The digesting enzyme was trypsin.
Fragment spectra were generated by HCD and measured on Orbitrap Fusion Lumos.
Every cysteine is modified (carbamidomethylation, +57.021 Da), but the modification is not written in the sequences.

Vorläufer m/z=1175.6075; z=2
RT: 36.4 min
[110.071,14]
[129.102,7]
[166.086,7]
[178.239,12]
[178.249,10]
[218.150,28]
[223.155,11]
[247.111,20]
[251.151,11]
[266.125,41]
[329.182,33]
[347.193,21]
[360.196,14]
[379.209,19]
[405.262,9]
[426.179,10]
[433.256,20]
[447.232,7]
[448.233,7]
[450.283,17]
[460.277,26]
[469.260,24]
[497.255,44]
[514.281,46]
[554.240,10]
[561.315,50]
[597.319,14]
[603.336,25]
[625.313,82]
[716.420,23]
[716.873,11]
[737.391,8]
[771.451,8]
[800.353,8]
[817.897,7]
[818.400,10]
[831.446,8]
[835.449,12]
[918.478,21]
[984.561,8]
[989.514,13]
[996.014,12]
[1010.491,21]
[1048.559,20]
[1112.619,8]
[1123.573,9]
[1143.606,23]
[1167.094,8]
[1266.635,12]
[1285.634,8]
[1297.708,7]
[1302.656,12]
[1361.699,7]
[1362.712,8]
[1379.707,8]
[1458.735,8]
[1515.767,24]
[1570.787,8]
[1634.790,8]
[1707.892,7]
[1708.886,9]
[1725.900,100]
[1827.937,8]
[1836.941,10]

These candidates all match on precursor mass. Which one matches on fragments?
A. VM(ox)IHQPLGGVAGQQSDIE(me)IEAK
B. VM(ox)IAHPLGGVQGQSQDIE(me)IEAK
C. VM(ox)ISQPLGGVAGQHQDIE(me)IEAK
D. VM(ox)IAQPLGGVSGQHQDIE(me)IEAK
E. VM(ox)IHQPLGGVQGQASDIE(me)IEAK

E fits best.

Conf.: 0.90
Fragment annotation: {"y2": 218.150, "y3": 347.193, "y4": 460.277, "y5": 603.336, "y6": 716.420, "y7": 831.446, "y8": 918.478, "y9": 989.514, "y12": 1302.656, "y14": 1458.735, "y15": 1515.767, "y17": 1725.900, "y19^2": 996.014, "b2": 247.111, "b3": 360.196, "b4": 497.255, "b5": 625.313, "b7": 835.449, "b10": 1048.559, "b13": 1361.699, "b14^2": 716.873, "b16": 1634.790, "b16^2": 817.897, "y1-18": 129.102, "y3-18": 329.182, "y12-17": 1285.634, "y17-18": 1707.892, "y17-17": 1708.886, "y18-17": 1836.941, "b4-64": 433.256, "b5-64": 561.315, "b7-64": 771.451, "b10-64": 984.561, "b11-64": 1112.619, "b13-64": 1297.708, "a4": 469.260, "a5": 597.319, "prec-64^2": 1143.606, "prec-17^2": 1167.094, "IH-28 internal": 223.155, "IH internal": 251.151, "HQ internal": 266.125, "IHQ internal": 379.209, "immonium H": 110.071, "b16^2 isotope": 818.400, "b13 isotope": 1362.712}